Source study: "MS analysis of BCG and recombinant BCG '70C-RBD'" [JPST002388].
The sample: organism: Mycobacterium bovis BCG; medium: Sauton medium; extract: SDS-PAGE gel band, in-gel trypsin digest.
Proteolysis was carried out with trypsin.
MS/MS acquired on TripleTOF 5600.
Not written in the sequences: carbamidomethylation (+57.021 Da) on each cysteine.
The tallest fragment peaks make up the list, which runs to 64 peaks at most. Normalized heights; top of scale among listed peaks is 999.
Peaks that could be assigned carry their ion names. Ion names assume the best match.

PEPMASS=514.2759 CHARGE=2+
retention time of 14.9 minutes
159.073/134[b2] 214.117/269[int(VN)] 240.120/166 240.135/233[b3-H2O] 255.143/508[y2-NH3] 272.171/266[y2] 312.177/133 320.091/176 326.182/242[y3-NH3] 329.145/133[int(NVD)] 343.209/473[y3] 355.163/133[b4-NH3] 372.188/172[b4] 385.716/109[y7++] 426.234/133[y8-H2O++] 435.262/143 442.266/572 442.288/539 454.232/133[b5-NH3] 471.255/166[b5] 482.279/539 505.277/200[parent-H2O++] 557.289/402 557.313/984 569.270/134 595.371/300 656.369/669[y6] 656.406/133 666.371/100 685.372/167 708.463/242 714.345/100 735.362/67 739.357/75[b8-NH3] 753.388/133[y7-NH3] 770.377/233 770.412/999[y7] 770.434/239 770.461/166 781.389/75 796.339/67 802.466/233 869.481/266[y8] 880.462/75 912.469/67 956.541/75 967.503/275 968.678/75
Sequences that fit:
  ASVNVDVAPR | 90%
Modified residues: none | Monoisotopic mass: 1026.5458 Da | Backbone bonds with an ion: 6 of 9 | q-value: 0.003 | Measured neutral mass: 1026.537 Da | Termini: one end was not made by the enzyme | Order not fixed by the main ion series: A1-S2, D6-V7, P9-R10